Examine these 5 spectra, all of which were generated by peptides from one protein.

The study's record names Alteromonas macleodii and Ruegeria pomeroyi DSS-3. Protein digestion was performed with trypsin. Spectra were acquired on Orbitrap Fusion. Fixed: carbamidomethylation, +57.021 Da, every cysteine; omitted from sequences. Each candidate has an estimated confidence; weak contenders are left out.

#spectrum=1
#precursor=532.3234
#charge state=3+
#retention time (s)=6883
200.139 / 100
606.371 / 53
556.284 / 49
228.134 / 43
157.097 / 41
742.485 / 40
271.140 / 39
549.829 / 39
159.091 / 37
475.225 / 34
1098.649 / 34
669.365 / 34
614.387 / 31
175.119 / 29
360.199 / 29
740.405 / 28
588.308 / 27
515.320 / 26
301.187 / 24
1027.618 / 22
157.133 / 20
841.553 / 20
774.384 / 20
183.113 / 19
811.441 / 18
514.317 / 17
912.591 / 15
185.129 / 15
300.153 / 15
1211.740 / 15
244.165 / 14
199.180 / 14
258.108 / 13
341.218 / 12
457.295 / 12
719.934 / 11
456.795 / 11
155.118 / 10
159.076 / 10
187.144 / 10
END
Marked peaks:
244.17: y2 +PK
301.19: y3 +G
515.32: y5 +TL
614.39: y6 +V
742.49: y7 +K
841.55: y8 +V
912.59: y9 +A
456.80: y9²⁺
1027.62: y10 +D
514.32: y10²⁺
1098.65: y11 +A
549.83: y11²⁺
1211.74: y12 +L
606.37: y12²⁺
719.93: y14²⁺ +NI
157.10: b2 +GV
271.14: b3 +N
157.13: internal LA-CO
185.13: internal LA
200.14: internal NI-CO
228.13: internal NI
258.11: internal ADA
300.15: internal LAD
341.22: internal NIL
457.30: y9²⁺ M+1
Match: GVNILADAVKVTLGPK [99%]
Further peaks fit a co-eluting peptide: LTGSEAIFWLDANR (3+), giving y1 175.12, y3 360.20, y4 475.23, y5 588.31, y6 774.38

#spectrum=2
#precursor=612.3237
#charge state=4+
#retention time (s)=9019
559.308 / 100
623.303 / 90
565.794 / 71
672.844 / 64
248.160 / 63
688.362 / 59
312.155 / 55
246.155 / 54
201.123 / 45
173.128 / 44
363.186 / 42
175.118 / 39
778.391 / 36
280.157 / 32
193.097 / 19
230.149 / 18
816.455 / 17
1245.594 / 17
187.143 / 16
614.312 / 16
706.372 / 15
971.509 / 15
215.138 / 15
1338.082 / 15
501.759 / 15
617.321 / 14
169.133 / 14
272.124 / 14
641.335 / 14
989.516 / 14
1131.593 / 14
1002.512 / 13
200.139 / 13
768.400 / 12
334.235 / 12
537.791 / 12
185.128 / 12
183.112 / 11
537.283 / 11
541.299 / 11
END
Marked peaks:
175.12: y1 +R
246.16: y2 +A
617.32: y5 +EIE
688.36: y6 +A
816.46: y7 +K
1002.51: y9 +GE
501.76: y9²⁺
537.28: y10²⁺ +A
565.79: y11²⁺ +G
1245.59: y12 +D
623.30: y12²⁺
672.84: y13²⁺ +V
778.39: y22³⁺
201.12: b2 +IS
989.52: b9
614.31: y12-H2O²⁺
183.11: b2-H2O
971.51: b9-H2O
173.13: a2
187.14: internal IT-CO
200.14: internal KA
215.14: internal IT
230.15: internal TK
272.12: internal VDG
Match: ISITKDETTIVDGAGEKAEIEAR [99%]

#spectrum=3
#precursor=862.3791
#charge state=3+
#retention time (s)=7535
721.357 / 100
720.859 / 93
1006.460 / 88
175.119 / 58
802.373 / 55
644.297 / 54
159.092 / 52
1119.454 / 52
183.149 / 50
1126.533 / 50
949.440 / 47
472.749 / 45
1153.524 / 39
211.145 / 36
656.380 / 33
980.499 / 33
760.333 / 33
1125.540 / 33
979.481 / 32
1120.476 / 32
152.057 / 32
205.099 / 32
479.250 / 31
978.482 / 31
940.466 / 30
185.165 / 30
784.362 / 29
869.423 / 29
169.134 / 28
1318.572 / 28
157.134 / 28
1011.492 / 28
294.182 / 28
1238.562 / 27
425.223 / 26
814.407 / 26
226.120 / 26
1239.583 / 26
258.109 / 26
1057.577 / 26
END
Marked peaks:
294.18: y2 +FK
425.22: y3 +M
760.33: y6 +YGD
1119.45: y9 +TEE
1318.57: y11 +AQ
644.30: b6
802.37: b8 +AS
949.44: b9 +F
1006.46: b10 +G
1153.52: b11 +F
784.36: b15²⁺
1125.54: a11
Match: VRESGDASFGFNAQTEEYGDMFK [99%]

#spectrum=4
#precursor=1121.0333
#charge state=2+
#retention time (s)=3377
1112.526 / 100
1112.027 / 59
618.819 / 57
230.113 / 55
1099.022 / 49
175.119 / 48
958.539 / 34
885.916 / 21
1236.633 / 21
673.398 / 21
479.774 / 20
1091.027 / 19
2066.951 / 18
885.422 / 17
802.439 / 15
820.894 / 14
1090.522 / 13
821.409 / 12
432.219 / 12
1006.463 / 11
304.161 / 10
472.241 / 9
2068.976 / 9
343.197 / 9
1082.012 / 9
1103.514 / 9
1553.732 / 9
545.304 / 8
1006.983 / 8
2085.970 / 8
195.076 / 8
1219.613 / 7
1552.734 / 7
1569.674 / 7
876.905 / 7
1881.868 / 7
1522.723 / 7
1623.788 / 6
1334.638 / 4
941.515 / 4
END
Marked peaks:
175.12: y1 +R
304.16: y2 +E
432.22: y3 +Q
545.30: y4 +L
673.40: y5 +K
802.44: y6 +E
958.54: y7 +R
1236.63: y9 +YD
618.82: y9²⁺
820.89: y13²⁺
885.42: y14²⁺ +E
230.11: b2 +TQ
343.20: b3 +I
472.24: b4 +E
2066.95: b17
941.52: y7-NH3
1219.61: y9-NH3
1334.64: y10-NH3
1522.72: y12-NH3
876.91: y14-NH3²⁺
1112.03: precursor-H2O²⁺
1112.53: precursor-NH3²⁺
885.92: y14²⁺ M+1
Match: TQIEETTSDYDREKLQER [99%]

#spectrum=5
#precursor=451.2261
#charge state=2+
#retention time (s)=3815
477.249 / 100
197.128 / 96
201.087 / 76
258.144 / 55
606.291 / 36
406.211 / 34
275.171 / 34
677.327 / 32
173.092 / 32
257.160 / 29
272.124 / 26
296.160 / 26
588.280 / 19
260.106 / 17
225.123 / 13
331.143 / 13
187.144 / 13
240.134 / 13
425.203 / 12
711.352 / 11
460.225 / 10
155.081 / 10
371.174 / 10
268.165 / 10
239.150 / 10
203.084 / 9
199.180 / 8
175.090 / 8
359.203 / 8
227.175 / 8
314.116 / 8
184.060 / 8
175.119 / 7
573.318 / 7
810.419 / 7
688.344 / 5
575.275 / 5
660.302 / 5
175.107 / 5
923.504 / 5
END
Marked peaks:
275.17: y2 +QK
406.21: y3 +M
477.25: y4 +A
606.29: y5 +E
677.33: y6 +A
225.12: b2 +[Gln->pyro-Glu]-QI
296.16: b3 +A
425.20: b4 +E
257.16: y2-H2O
258.14: y2-NH3
460.23: y4-NH3
588.28: y5-H2O
660.30: y6-NH3
197.13: a2
268.17: a3
173.09: internal AE-CO
175.09: internal AM-CO
201.09: internal AE
203.08: internal AM
260.11: internal MQ
272.12: internal AEA
331.14: internal AMQ
Match: [Gln->pyro-Glu]-QIAEAMQK [99%]

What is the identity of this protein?
Chaperonin GroEL (groEL, Q5LV15, Ruegeria pomeroyi).

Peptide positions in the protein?
GVNILADAVKVTLGPK (19-34), QIAEAMQK (161-168), ISITKDETTIVDGAGEKAEIEAR (323-345), TQIEETTSDYDREKLQER (351-368), VRESGDASFGFNAQTEEYGDMFK (469-491).

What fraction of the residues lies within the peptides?
Coverage by residue: 88 of 546 (16%).